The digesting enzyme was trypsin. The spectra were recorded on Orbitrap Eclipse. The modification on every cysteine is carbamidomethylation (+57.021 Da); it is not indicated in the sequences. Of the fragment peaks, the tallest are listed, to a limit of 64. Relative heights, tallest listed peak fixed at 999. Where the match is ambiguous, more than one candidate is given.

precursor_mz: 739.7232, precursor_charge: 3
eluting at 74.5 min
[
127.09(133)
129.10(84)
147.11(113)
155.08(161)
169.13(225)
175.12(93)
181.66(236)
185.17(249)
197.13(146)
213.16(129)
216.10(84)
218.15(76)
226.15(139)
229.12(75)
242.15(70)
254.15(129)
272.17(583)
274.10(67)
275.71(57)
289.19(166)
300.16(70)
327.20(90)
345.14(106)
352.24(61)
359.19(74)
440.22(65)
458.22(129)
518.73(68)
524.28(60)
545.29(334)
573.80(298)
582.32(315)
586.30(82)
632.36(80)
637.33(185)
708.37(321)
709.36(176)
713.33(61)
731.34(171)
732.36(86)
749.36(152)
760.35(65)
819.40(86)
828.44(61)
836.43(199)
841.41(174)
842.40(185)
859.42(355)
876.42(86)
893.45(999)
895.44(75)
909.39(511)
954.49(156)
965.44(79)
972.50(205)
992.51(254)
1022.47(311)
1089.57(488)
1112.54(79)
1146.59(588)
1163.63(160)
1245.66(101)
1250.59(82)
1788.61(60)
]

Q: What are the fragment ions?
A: 147.11: y1, 218.15: y2, 289.19: y3, 637.33: y6, 708.37: y7, 836.43: y8, 893.45: y9, 992.51: y10, 1089.57: y11, 545.29: y11++, 1146.59: y12, 573.80: y12++, 1245.66: y13, 213.16: b2, 327.20: b3, 859.42: b9, 972.50: b10, 129.10: y1-H2O, 819.40: y8-NH3, 876.42: y9-NH3, 841.41: b9-H2O, 954.49: b10-H2O, 185.17: a2, 127.09: internal GP-CO, 155.08: internal GP, 169.13: internal PV-CO, 197.13: internal PV, 216.10: internal NT, 242.15: internal AGL, 254.15: internal VGP, 345.14: internal SEAG

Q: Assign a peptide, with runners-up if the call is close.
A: LVNTSSEAGLVGPVGQANYAAAK
Posterior probability: 99%

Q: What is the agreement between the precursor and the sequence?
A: Against the calculated m/z of 739.7218, the error is +1.8 ppm.

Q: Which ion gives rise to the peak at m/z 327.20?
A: m/z 327.20 is due to b3, that is, the first 3 residues (LVN), charge 1+.